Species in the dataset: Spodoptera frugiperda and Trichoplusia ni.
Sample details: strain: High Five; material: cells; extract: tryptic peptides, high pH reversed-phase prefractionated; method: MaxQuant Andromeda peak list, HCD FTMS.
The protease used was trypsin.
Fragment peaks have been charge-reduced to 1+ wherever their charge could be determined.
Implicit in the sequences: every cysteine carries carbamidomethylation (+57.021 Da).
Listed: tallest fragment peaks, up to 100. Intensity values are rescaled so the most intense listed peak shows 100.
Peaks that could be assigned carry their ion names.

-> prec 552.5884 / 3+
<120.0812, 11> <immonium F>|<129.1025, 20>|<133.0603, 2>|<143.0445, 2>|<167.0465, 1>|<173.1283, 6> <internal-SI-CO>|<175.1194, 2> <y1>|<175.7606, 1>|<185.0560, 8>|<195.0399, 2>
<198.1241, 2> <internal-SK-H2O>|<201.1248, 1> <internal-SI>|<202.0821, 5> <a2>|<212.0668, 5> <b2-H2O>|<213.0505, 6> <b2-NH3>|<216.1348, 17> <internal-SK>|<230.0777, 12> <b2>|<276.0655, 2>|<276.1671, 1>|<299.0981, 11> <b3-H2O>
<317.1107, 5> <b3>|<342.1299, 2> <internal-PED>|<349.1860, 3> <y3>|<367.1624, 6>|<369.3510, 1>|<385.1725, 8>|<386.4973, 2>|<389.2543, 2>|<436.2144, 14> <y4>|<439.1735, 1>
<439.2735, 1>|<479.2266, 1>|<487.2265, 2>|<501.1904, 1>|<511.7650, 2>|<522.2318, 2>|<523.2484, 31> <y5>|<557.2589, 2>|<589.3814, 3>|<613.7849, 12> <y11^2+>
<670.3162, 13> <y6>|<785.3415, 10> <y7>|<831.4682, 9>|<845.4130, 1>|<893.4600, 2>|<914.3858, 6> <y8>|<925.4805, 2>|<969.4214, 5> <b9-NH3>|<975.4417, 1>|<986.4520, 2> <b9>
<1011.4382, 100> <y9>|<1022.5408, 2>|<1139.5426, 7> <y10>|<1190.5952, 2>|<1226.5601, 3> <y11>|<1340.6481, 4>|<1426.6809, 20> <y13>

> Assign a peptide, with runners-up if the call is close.
1) DNSISKPEDFSSSSR	very high

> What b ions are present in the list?
b2, b3 and b9.